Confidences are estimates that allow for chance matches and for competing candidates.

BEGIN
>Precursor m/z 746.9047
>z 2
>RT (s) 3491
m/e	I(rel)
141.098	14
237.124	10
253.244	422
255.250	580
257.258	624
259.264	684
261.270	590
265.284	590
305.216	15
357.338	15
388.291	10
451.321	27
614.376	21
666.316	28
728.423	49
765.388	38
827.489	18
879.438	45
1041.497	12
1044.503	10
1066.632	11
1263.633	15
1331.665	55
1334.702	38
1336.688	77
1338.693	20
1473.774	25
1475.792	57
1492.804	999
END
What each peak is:
- p, 1492.804
- y3, 728.423
- b6, 879.438
- b5, 765.388
- b4, 666.316
- y1, 451.321
- y2, 614.376
- y4, 827.489
Best candidate: [TMTpro]-SGGC[Carbamidomethyl]VNYK[TMTpro]
Assignment confidence: 90%
Lower-ranked matches: none
Mods: a TMTpro tag on the N-terminus, carbamidomethylation on C4 and a TMTpro tag on K8 | Molecular formula: C52[13C]14H107N13[15N]4O19S | Mass error: -3.5 ppm | Organism: Cricetulus griseus | Precursor neutral mass: 1491.795 Da | Residues the ladder does not order: S1-C4

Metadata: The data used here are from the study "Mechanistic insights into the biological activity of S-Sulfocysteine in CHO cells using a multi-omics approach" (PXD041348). This one is from Cricetulus griseus. Sample details: run type: fraction series; strain: CHO-K1 GS; material: cells; extract: tryptic peptides, high pH reversed-phase fraction; fraction: fraction 3. Digestion enzyme: trypsin. The data come from timsTOF Pro.